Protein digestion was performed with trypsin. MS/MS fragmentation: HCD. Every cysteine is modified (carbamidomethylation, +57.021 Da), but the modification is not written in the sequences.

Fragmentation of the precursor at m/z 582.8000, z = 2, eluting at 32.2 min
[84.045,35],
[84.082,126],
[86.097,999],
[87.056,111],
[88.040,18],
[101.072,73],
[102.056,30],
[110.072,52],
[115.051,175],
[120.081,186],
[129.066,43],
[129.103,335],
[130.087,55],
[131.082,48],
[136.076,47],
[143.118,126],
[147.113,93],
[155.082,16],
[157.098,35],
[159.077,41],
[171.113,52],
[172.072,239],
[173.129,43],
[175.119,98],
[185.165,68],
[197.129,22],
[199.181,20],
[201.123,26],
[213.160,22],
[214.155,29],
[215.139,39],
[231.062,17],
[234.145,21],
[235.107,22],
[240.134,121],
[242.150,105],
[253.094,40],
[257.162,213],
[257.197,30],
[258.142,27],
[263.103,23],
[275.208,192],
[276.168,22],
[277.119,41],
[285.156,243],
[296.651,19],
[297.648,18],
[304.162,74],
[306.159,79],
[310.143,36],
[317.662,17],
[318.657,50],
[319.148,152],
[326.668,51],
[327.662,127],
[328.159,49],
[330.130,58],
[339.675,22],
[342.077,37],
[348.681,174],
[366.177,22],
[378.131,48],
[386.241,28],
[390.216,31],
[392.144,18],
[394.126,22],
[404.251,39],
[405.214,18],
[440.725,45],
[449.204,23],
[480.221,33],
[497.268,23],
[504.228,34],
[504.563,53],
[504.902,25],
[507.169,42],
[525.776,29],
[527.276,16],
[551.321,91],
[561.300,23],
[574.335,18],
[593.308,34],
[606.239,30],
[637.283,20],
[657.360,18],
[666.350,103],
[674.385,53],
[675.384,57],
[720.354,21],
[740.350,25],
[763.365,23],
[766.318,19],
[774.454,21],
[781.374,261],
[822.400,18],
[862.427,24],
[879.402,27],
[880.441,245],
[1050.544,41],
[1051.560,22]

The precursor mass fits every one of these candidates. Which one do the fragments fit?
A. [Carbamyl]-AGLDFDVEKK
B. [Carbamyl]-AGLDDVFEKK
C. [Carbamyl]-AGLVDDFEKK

Best fit: C
b and y ion matches: 11 for A, 12 for B and 14 for C.

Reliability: 0.99
Peak labels: {"84.05": "E-H2O immonium", "84.08": "K-NH3 immonium", "86.10": "L/I immonium", "87.06": "a1", "88.04": "D immonium", "102.06": "E immonium", "115.05": "b1", "120.08": "F immonium", "129.10": "y1-H2O", "130.09": "y1-NH3", "143.12": "internal GL-CO", "147.11": "y1", "171.11": "internal GL", "172.07": "b2", "185.17": "internal LV-CO", "213.16": "internal LV", "231.06": "internal DD", "235.11": "internal DF-CO", "257.16": "a3", "257.20": "y2-H2O", "263.10": "internal DF", "275.21": "y2", "277.12": "internal FE", "285.16": "b3", "330.13": "internal VDD", "378.13": "internal DDF", "386.24": "y3-H2O", "392.14": "internal DFE", "404.25": "y3", "405.21": "internal FEK", "440.73": "y7++", "497.27": "y8++", "507.17": "internal DDFE", "525.78": "y9++", "551.32": "y4", "666.35": "y5", "763.37": "y6-H2O", "781.37": "y6", "862.43": "y7-H2O", "880.44": "y7", "1050.54": "y9"}